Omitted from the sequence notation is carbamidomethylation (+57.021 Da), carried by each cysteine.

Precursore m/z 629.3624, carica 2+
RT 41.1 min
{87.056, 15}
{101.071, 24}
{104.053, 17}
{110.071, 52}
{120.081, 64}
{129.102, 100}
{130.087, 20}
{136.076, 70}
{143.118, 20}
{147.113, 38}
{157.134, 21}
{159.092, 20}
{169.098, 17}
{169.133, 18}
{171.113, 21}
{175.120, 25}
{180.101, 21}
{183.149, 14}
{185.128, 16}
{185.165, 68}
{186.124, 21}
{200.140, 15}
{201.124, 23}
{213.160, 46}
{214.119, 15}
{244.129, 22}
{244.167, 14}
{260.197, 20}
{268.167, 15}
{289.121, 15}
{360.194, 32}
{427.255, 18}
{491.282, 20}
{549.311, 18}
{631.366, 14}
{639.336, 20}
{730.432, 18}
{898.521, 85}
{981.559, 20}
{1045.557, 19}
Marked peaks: y1 (147.113), y2 (260.197), y5 (631.366), y6 (730.432), y8 (898.521), y9 (1045.557), b2 (213.160), b3 (360.194), y1-H2O (129.102), y1-NH3 (130.087), y9-CH4SO (981.559), a2 (185.165), int. PAV (268.167), int. PAVLEE (639.336), imm. M (104.053)
Matches:
- VIM[+15.9949]PAVLEEIK (high, 99%)
PTMs: oxidation on M3; Formula: C57H100N12O17S; Monoisotopic mass: 1256.7050 Da; Protein: Uncharacterized protein (ANACAC_01344, B0MCQ2); Neutral mass: 1256.710 Da; Residues whose order the peaks leave open: V1-I2, P4-A5, L7-E9

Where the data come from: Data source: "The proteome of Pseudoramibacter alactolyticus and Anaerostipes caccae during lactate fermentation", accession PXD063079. Species in the dataset: Anaerostipes caccae and Pseudoramibacter alactolyticus. Sample conditions: material: cells; time: mid-exponential phase. Enzyme: trypsin. Instrument and fragmentation method: Q Exactive, HCD.